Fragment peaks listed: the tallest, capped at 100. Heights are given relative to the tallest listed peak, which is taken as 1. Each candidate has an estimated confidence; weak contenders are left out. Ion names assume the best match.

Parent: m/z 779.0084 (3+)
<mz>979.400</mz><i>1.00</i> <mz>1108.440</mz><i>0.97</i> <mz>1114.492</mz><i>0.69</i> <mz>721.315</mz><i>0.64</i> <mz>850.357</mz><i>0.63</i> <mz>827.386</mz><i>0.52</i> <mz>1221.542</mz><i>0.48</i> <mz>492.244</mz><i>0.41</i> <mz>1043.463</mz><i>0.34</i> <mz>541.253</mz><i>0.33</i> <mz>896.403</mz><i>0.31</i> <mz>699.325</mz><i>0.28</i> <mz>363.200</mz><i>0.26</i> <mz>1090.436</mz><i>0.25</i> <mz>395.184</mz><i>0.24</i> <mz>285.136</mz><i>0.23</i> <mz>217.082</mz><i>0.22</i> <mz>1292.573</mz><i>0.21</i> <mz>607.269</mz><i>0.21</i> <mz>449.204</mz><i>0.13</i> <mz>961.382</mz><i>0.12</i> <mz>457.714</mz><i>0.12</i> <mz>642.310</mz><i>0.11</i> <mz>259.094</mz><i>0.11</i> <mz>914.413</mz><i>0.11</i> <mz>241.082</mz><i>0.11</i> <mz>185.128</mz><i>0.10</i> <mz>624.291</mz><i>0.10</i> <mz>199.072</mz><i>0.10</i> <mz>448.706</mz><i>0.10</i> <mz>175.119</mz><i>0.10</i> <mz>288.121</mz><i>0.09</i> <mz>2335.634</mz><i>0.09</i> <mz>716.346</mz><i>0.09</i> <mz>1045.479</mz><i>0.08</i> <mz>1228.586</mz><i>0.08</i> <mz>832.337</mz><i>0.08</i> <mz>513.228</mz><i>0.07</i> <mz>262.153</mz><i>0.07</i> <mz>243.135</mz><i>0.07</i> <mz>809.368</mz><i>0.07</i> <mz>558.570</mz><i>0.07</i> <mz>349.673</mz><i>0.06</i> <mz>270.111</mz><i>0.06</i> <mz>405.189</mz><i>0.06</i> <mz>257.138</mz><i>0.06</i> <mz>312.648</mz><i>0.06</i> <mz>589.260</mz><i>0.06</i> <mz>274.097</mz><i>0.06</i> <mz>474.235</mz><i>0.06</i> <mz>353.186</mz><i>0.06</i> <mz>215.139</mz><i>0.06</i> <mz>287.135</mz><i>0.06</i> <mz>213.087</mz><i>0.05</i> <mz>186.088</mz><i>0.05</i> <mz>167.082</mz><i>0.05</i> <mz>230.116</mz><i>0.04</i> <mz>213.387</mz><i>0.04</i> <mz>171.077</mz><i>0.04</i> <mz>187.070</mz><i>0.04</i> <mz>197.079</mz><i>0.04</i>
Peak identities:
mz,ion
175.119,y_1
262.153,y_2
363.200,y_3
492.244,y_4
607.269,y_5
721.315,y_6
850.357,y_7
979.400,y_8
1108.440,y_9
1221.542,y_10
1292.573,y_11
285.136,b_2
541.253,b_4
642.310,b_5
699.325,b_6
827.386,b_7
914.413,b_8
457.714,b_8(2+)
1043.463,b_9
1114.492,b_10
474.235,y_4-H2O
589.260,y_5-H2O
832.337,y_7-H2O
961.382,y_8-H2O
1090.436,y_9-H2O
395.184,b_3-H2O
624.291,b_5-H2O
312.648,b_5-H2O(2+)
809.368,b_7-H2O
405.189,b_7-H2O(2+)
896.403,b_8-H2O
448.706,b_8-H2O(2+)
449.204,b_8-NH3(2+)
513.228,b_9-H2O(2+)
257.138,a_2
185.128,int. AL
186.088,int. GQ
199.072,int. SE-H2O
215.139,int. LE-CO
217.082,int. SE
230.116,int. QT
241.082,int. EE-H2O
243.135,int. LE
259.094,int. EE
270.111,int. SEA-H2O
287.135,int. QTG
288.121,int. SEA
Best hit: HFQQTGQSEALEEENDETSR
Confidence: secure, 99%
Formula: C94H143N29O41
Monoisotopic mass: 2333.9996 Da
Error: +1.6 ppm
Protein: Small ribosomal subunit protein mS39 (PTCD3, Q96EY7)
Position in protein: 208-227
Measured neutral mass: 2334.003 Da

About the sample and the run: The biological source of the sample is Homo sapiens. The study compares the global phosphoproteomes of two patient-matched colon cancer cell lines, SW480 (primary tumour) and SW620 (lymph node metastasis), to find constitutive signalling changes linked to metastasis. Three replicate samples (A, B, C) were fractionated and enriched for phosphopeptides by IMAC or TiO2, with non-enriched peptide runs also acquired. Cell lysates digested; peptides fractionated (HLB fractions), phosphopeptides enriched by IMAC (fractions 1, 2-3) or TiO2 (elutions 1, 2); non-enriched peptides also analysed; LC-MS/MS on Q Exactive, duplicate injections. Fragmentation technique: HCD.